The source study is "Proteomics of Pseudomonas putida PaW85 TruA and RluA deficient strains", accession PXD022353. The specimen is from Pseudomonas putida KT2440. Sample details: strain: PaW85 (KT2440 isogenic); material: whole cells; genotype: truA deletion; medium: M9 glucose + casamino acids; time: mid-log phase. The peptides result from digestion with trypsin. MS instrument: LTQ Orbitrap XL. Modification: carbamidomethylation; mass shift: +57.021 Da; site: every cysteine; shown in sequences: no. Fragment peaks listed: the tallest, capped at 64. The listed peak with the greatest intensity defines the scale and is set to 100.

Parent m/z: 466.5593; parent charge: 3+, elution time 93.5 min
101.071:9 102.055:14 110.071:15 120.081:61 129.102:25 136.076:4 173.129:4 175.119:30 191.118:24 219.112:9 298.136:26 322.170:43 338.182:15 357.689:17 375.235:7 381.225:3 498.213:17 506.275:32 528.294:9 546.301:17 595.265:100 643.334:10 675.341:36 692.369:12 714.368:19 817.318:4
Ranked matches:
* ERLFEQPCYR [0.99]
Elemental formula: C61H92N18O18S
Precursor mass error: +0.2 ppm
Explained intensity: 65%
Organism: Pseudomonas putida
Observed mass: 1396.656 Da
Residues the ladder does not order: E1-F4
Peak annotations: 101.071 [imm Q] | 102.055 [a1] | 120.081 [imm F] | 136.076 [imm Y] | 175.119 [y1] | 191.118 [b3-H2O++] | 298.136 [y4++] | 338.182 [y2] | 381.225 [b3-H2O] | 498.213 [y3] | 528.294 [b4-H2O] | 546.301 [b4] | 595.265 [y4] | 675.341 [b5]